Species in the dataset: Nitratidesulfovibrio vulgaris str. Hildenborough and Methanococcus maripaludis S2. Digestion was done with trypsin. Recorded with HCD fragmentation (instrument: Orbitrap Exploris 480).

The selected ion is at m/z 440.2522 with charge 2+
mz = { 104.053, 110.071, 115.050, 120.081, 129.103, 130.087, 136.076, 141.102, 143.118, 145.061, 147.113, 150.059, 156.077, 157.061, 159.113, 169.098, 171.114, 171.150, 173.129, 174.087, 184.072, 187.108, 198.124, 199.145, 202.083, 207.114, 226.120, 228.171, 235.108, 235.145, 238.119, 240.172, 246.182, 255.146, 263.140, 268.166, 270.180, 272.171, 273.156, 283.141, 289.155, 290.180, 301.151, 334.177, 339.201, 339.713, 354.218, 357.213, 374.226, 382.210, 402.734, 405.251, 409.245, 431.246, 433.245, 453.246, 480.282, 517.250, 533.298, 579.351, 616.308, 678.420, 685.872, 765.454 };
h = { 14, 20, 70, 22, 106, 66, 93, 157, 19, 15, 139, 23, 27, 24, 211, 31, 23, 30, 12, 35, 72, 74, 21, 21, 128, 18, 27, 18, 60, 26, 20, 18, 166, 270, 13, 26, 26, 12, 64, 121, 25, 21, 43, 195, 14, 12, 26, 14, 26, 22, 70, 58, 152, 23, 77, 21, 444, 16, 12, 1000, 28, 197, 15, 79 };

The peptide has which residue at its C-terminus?
Lysine, K.

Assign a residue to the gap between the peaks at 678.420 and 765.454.
The gap equals 87.034 and corresponds to serine (S), which has a residue mass of 87.032.

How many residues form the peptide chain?
Peptide length = 9 residues.

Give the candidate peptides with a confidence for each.
1) GGSVVAYVK | 0.99

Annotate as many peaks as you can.
* 115.050 = b2
* 129.103 = y1-H2O
* 130.087 = y1-NH3
* 136.076 = imm(Y)
* 143.118 = int VA-CO
* 145.061 = int GS
* 147.113 = y1
* 159.113 = int SV-CO
* 169.098 = int SV-H2O
* 171.114 = int VA
* 171.150 = int VV-CO
* 174.087 = a3
* 184.072 = b3-H2O
* 187.108 = int SV
* 199.145 = int VV
* 202.083 = b3
* 207.114 = int AY-CO
* 228.171 = y2-H2O
* 235.108 = int AY
* 235.145 = int YV-CO
* 246.182 = y2
* 263.140 = int YV
* 270.180 = int VVA
* 273.156 = a4
* 283.141 = b4-H2O
* 290.180 = y5 2+
* 301.151 = b4
* 334.177 = int VAY
* 339.713 = y6 2+
* 357.213 = int SVVA
* 374.226 = y7-H2O 2+
* 382.210 = b5-H2O
* 402.734 = y8-H2O 2+
* 409.245 = y3
* 431.246 = prec-H2O 2+
* 433.245 = int VVAY
* 453.246 = b6-H2O
* 480.282 = y4
* 579.351 = y5
* 616.308 = b7-H2O
* 678.420 = y6
* 765.454 = y7

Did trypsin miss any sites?
Count: 0.

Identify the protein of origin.
Indolepyruvate oxidoreductase subunit beta 2 (iorB2, Q6LZB5, Methanococcus maripaludis), residues 43 to 51.

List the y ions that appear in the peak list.
y1, y2, y3, y4, y5, y6 and y7.